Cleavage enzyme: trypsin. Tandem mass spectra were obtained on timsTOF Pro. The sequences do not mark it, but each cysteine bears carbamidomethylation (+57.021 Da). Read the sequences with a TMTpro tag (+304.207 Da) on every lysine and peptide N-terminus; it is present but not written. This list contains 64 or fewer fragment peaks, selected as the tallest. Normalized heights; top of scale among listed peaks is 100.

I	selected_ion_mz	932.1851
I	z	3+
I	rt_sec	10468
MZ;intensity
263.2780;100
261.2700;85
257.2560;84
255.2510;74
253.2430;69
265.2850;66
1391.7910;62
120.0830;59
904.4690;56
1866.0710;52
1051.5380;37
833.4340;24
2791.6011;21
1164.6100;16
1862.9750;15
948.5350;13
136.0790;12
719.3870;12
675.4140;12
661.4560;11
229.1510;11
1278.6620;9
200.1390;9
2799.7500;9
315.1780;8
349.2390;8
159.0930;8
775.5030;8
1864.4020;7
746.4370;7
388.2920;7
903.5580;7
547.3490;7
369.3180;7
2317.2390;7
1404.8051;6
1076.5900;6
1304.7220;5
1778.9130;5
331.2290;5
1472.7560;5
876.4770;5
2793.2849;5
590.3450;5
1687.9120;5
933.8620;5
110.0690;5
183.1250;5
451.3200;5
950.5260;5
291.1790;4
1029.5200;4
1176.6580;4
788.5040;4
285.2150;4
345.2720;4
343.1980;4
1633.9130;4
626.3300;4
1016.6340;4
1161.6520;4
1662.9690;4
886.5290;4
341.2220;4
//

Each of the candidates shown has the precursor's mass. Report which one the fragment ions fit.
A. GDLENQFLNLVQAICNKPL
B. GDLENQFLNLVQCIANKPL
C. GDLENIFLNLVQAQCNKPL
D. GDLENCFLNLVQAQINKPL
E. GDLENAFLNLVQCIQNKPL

E - GDLENAFLNLVQCIQNKPL.

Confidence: secure
Identified fragments: [(120.0830, "Imm-F"), (229.1510, "y2"), (331.2290, "y3++"), (590.3450, "b3"), (661.4560, "y3"), (675.4140, "int. QNK"), (719.3870, "b4"), (775.5030, "y4"), (833.4340, "b5"), (876.4770, "a6"), (886.5290, "y5-NH3"), (903.5580, "y5"), (904.4690, "b6"), (1016.6340, "y6"), (1051.5380, "b7"), (1164.6100, "b8"), (1176.6580, "y7"), (1278.6620, "b9"), (1304.7220, "y8"), (1778.9130, "b13")]